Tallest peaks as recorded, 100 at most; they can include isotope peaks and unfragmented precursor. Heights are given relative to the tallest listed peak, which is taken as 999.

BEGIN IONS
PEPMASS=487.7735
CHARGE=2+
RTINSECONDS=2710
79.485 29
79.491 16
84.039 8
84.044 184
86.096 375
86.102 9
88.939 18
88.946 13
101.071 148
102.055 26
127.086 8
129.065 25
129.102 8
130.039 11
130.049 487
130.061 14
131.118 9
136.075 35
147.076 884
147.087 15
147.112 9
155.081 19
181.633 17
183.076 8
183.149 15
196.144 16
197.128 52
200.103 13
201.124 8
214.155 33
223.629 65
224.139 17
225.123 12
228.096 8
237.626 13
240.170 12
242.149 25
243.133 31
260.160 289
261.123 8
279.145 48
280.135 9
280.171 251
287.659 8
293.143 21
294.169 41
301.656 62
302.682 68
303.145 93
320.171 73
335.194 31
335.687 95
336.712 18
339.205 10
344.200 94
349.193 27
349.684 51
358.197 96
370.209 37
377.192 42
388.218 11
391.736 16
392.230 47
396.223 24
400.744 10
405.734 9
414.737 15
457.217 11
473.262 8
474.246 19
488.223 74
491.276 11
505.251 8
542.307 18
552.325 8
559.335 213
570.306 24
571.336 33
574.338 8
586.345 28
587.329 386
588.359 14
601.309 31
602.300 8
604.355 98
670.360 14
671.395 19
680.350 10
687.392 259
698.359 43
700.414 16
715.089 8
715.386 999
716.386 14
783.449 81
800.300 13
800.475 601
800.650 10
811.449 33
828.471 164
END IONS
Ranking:
  YRGPIQIQ (confidence 99%)
PTMs: none; Formula: C44H71N13O12; Theoretical neutral mass: 973.5345 Da; Explained intensity: 77%; Neutral mass: 973.532 Da; Peptide ends: one end was not made by the enzyme; Order taken from the database: Y1-R2
Fragment assignments:
  147.08 y1+
  260.16 y2+
  388.22 y3+
  320.17 b2+
  377.19 b3+
  474.25 b4+
  237.63 b4++
  587.33 b5+
  294.17 b5++
  715.39 b6+
  358.20 b6++
  828.47 b7+
  414.74 b7++
  129.07 y1-H2O+
  130.05 y1-NH3+
  242.15 y2-H2O+
  243.13 y2-NH3+
  370.21 y3-H2O+
  303.15 b2-NH3+
  457.22 b4-NH3+
  570.31 b5-NH3+
  698.36 b6-NH3+
  349.68 b6-NH3++
  811.45 b7-NH3+
  405.73 b7-H2O++
  349.19 a3+
  559.34 a5+
  687.39 a6+
  800.48 a7+
  127.09 int GP-CO
  155.08 int GP
  339.21 int PIQ
  396.22 int GPIQ
  84.04 immonium Q-NH3
  86.10 immonium L/I
  101.07 immonium Q
  136.08 immonium Y
  716.39 b6+ isotope

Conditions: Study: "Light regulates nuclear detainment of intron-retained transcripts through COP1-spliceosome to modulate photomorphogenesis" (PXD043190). Species sampled: Arabidopsis thaliana. Conditions of this sample: genotype: DCS2 overexpression (YFP tag); treatment: immunoprecipitation bait DCS2 (YFP tag). Digestion: trypsin. Note that the data were acquired on Orbitrap Fusion with HCD fragmentation.